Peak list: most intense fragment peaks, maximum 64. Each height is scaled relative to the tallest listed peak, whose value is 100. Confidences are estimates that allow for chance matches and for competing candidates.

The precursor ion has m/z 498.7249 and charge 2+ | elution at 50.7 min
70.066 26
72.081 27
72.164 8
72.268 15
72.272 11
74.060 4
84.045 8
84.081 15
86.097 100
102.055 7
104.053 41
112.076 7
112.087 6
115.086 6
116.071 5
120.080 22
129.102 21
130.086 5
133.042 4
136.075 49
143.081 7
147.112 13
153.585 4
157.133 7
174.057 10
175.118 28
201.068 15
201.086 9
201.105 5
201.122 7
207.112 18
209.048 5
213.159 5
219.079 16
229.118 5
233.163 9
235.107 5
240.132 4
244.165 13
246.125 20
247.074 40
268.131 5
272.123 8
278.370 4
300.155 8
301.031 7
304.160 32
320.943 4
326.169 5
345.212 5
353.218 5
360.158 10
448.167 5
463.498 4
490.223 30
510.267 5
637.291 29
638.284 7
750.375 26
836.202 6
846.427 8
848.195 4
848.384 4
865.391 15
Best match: MDLFGEER (confidence 0.99)
Modifications: none
Monoisotopic mass: 995.4382 Da
Precursor mass error: -3.0 ppm
Protein match: tRNA modification GTPase MnmE (trmE, A0A0K2G715)
Location: 350-357
Measured neutral mass: 995.435 Da
Residues the ladder does not order: M1-D2, G5-E6
Peaks accounted for: [(84.045, "E-H2O immonium"), (86.097, "L/I immonium"), (102.055, "E immonium"), (104.053, "M immonium"), (112.087, "R-NH3 immonium"), (120.080, "F immonium"), (175.118, "y1"), (201.122, "DL-CO internal"), (219.079, "a2"), (229.118, "DL internal"), (247.074, "b2"), (304.160, "y2"), (360.158, "b3"), (490.223, "y4"), (637.291, "y5"), (750.375, "y6")]

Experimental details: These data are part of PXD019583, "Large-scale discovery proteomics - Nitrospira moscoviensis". In terms of species, the sample is from Nitrospira moscoviensis. Sample details: run type: fraction series; strain: M-1; genome: NZ_CP011801.1; material: cells; medium: NOB mineral salts medium with nitrite; setting: membrane bioreactor, steady state; extract: soluble protein fraction, high pH reversed-phase fractionated; fraction: high pH fraction 2. Cleaved with trypsin. Measurements were performed with Q Exactive as the instrument.